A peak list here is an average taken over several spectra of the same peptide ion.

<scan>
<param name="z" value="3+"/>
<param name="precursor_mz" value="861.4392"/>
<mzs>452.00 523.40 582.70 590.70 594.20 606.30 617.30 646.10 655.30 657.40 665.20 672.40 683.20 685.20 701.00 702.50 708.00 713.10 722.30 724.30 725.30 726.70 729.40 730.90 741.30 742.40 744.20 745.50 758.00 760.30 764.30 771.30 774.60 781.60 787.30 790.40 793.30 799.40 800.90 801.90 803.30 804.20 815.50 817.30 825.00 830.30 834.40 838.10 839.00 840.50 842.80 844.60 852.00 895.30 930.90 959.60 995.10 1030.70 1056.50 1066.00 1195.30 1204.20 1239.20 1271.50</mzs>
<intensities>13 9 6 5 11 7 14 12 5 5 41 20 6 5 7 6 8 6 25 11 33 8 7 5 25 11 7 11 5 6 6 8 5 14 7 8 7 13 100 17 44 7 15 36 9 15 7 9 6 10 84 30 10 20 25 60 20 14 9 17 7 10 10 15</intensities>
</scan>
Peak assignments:
771.30: y7
672.40: y13(2+)
708.00: y14(2+) +A
764.30: y15(2+) +I
838.10: y16(2+) +F
895.30: y17(2+) +D
930.90: y18(2+) +A
959.60: y19(2+) +G
995.10: y20(2+) +A
1030.70: y21(2+) +A
1066.00: y22(2+) +A
452.00: b5
594.20: b7 +AA
665.20: b8 +A
722.30: b9 +G
793.30: b10 +A
Top candidate: Q(pyro)AVVAAAAGADFIAPSAAMDGQVQAIR
Match probability: 0.90
Alternative assignments: none in contention
Mods: cyclisation to pyroglutamate on Q1
Molecular formula: C112H180N32O36S
Matched intensity: 30%
Cleavages seen: 11 of 26
Protein: Delta-aminolevulinic acid dehydratase (hemB, P0ACB2)
Protein's organism: Escherichia coli
Order not fixed by the main ion series: Q1-A5, P15-D20, G21-R27

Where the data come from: Sampled organism(s): Escherichia coli. Which fragmentation method? CID. Fragment tolerance: 0.5 m/z.